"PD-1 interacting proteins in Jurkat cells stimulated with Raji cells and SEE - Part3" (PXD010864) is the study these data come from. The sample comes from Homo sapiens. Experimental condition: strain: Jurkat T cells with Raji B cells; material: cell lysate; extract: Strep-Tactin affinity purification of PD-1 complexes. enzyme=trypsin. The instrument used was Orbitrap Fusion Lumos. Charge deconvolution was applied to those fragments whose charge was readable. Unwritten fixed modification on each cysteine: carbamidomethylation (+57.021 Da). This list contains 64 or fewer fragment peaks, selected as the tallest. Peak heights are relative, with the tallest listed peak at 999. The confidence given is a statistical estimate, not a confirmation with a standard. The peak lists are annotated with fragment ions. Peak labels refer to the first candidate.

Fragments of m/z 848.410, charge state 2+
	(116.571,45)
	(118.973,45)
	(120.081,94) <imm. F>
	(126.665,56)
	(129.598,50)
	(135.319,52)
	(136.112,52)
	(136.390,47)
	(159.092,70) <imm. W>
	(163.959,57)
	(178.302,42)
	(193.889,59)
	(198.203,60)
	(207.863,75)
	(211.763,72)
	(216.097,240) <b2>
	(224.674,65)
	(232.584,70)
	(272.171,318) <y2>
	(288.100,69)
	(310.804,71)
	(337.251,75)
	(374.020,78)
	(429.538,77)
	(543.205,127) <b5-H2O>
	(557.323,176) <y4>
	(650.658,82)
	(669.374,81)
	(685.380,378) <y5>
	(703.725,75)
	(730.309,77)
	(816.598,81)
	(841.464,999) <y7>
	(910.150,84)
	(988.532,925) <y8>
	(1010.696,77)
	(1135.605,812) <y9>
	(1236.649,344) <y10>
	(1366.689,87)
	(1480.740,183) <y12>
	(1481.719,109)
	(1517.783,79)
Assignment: NTDETFFGVQWVRP
P(correct): 99%
Modifications: none; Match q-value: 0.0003; Measured neutral mass: 1694.805 Da